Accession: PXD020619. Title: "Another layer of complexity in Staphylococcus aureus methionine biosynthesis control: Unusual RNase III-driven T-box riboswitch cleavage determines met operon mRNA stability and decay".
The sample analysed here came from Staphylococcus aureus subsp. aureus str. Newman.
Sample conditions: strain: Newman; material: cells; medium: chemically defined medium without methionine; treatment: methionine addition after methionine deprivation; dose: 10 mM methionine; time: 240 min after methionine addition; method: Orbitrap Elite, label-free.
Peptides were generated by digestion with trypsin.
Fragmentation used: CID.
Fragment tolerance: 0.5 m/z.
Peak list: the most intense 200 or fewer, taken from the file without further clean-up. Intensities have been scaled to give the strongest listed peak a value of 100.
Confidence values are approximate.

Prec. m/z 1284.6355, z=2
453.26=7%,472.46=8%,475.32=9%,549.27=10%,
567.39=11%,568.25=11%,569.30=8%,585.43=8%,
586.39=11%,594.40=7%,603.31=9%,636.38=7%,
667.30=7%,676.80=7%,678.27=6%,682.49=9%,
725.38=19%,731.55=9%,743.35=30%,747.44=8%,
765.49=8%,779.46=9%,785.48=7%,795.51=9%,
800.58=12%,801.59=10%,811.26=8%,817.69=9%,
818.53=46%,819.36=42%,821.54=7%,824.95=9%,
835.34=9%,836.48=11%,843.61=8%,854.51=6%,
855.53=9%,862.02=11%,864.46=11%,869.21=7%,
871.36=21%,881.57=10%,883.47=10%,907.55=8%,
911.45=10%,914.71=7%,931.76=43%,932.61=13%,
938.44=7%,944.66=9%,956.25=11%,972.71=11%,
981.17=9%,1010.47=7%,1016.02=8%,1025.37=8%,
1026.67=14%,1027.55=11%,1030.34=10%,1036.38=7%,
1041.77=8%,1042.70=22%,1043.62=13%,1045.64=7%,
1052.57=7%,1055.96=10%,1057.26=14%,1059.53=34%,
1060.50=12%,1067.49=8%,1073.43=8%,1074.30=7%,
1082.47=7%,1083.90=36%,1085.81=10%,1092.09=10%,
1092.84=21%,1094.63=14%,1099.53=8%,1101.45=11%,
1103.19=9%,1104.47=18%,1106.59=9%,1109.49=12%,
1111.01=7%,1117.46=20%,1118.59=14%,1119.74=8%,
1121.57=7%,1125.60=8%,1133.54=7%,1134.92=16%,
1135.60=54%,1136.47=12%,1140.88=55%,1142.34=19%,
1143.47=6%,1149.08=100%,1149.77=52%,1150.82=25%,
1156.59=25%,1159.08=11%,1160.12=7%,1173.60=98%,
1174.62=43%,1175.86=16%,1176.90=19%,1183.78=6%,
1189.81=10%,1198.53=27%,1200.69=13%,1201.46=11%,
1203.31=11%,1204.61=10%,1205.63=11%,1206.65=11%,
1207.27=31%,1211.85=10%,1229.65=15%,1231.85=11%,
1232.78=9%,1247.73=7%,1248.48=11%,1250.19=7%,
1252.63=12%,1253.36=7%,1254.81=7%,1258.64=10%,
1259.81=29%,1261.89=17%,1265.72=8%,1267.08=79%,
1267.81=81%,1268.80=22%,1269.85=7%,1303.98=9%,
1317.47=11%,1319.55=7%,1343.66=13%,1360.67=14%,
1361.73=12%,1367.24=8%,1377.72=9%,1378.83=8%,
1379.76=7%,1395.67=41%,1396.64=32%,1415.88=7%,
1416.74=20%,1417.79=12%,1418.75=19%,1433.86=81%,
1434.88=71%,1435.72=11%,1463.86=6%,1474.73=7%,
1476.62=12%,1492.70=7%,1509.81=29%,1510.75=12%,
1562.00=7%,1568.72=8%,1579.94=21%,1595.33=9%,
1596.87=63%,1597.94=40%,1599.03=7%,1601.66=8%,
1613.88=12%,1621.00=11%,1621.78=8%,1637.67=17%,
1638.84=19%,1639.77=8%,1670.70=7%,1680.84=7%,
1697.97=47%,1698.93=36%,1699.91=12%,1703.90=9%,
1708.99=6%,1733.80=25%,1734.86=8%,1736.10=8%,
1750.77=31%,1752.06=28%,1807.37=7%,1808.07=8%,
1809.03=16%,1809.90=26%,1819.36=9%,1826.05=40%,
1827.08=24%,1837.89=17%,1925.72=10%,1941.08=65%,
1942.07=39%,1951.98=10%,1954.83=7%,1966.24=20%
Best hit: GVDNNKDQTYFLNQLSQQQLSK [99%]
Elemental formula: C110H174N32O39; Theoretical neutral mass: 2567.2616 Da; Matched intensity: 39%; Bond coverage: 14 of 21; Protein: tRNA-specific 2-thiouridylase MnmA (mnmA, A6QHG3); Residues: 144-165; Protein's organism: Staphylococcus aureus
Explained peaks:
y4	475.32
y5-H2O	585.43
y5-NH3	586.39
y5	603.31
b7-H2O	725.38
y6	731.55
b7	743.35
y7	818.53
b8-NH3	854.51
b8	871.36
y8	931.76
y8 isotope	932.61
y9	1059.53
y9 isotope	1060.50
y18++	1092.09
b10	1135.60
b10 isotope	1136.47
y19++	1149.08
y10	1173.60
y10 isotope	1174.62
b12-H2O	1377.72
b12-H2O isotope	1378.83
b12	1395.67
b12 isotope	1396.64
y12-H2O	1415.88
y12	1433.86
y12 isotope	1434.88
b13-NH3	1492.70
b13	1509.81
b13 isotope	1510.75
y13	1596.87
y13 isotope	1597.94
y14-NH3	1680.84
y14	1697.97
y14 isotope	1698.93
b15	1750.77
y15-H2O	1808.07
y15-NH3	1809.03
y15	1826.05
y15 isotope	1827.08
b16	1837.89
y16	1941.08
y16 isotope	1942.07